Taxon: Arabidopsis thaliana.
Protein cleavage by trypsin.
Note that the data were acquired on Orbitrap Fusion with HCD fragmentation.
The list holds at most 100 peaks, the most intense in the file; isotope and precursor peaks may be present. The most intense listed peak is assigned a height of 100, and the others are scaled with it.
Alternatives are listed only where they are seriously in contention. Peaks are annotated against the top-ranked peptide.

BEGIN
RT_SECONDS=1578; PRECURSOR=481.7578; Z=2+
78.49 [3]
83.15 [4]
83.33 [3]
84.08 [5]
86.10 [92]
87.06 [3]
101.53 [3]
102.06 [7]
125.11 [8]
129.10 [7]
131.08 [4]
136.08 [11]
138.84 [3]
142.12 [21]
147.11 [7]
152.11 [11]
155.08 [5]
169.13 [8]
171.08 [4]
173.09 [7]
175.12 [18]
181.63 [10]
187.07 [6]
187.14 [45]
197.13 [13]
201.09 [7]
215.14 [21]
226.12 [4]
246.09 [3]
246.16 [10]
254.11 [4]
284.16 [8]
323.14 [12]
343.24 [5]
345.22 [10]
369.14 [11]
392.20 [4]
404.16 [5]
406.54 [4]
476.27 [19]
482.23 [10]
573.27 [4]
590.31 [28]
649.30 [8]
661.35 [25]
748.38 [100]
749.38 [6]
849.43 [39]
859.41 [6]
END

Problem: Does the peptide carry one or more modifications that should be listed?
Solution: No, none to report.

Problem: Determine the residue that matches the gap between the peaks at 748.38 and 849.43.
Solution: The step is 101.05; threonine (T) has residue mass 101.05 and matches it.

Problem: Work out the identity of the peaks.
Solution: 175.12 y1 +R | 246.16 y2 +A | 345.22 y3 +V | 476.27 y4 +M | 590.31 y5 +N | 661.35 y6 +A | 748.38 y7 +S | 849.43 y8 +T | 215.14 b2 +LT | 197.13 b2-18 | 284.16 b3-18 | 187.14 a2 | 246.09 internal-NM | 404.16 internal-SANM | 86.10 imm(L/I) | 87.06 imm(N) | 749.38 y7+i

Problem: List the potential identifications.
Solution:
1. LTSANMVAR, secure, 99%

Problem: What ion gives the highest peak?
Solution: Ion y7 is the peak at m/z 748.38: the last 7 residues (SANMVAR), charge 1+.

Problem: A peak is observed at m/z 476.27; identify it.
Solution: m/z 476.27, ion y4, the last 4 residues (MVAR), charge 1+.

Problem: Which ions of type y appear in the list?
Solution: y1, y2, y3, y4, y5, y6, y7 and y8.

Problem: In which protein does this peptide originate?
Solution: RNA helicase (AXX17_At4g38160, A0A178US90), residues 738 to 746 (shared; other genes: 3).